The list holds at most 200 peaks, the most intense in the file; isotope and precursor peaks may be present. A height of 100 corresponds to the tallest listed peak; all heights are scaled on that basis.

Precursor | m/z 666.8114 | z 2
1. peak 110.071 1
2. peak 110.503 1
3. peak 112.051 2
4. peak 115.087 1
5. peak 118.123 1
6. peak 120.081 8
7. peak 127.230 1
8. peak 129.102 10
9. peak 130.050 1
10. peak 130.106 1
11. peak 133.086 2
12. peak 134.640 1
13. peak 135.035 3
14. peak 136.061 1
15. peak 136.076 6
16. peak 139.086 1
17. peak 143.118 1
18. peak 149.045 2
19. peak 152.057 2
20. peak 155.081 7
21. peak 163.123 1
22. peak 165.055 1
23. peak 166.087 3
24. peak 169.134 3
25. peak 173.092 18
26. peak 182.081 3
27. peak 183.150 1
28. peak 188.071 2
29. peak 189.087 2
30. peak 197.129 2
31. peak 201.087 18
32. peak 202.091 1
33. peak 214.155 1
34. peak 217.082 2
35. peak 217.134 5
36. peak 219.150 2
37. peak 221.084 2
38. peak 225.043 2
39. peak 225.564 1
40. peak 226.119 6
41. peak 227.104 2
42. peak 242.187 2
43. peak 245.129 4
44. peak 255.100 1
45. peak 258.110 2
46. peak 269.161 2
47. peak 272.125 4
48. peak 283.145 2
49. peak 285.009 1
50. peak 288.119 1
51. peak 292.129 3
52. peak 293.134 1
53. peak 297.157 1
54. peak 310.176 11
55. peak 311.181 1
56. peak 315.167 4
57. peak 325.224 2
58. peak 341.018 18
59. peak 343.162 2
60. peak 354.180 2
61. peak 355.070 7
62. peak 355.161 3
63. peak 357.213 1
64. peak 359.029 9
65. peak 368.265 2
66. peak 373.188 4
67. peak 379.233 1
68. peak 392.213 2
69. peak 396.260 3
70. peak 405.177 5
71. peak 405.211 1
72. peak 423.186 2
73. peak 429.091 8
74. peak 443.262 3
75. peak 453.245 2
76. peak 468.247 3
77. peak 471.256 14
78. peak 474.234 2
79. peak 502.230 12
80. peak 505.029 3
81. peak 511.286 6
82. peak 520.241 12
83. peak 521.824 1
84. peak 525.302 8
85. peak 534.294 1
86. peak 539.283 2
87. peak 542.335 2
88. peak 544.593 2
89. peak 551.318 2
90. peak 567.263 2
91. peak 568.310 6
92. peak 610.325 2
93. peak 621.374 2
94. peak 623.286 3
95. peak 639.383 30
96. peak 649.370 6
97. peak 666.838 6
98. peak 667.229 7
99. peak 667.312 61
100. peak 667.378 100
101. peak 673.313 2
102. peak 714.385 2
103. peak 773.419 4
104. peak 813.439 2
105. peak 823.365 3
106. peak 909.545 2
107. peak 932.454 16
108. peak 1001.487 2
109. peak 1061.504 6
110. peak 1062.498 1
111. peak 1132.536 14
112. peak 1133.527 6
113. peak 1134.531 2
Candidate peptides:
1. AEAESMYQIKY: confident
Chemical formula: C59H89N13O20S
Precursor mass error: +1.1 ppm
Bonds covered: 7 of 10
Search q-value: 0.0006
From protein: Keratin, type II cytoskeletal 8 (KRT8, P05787)
Taxon: Homo sapiens
Residues the ladder does not order: A1-E2, S5-M6, Q8-I9
Ion assignments: imm Y 136.08, a2 173.09, y1 182.08, b2 201.09, b2 iso1 202.09, b3 272.13, int. AES 288.12, y2 310.18, y2 iso1 311.18, int. YQI 405.21, y4-NH3 534.29, y4 551.32, b10-H2O++ 567.26, y5 714.39, y7 932.45, y8 1061.50, y8 iso1 1062.50, y9 1132.54

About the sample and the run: This one is from Homo sapiens. Conditions of this sample: material: primary tumor tissue (sigmoid colon); clinical group: colon adenocarcinoma; extract: HLA class I peptides (W6/32 immunoprecipitation). Data were acquired on peptides that had not been treated with a protease. Instrument = Orbitrap Ascend.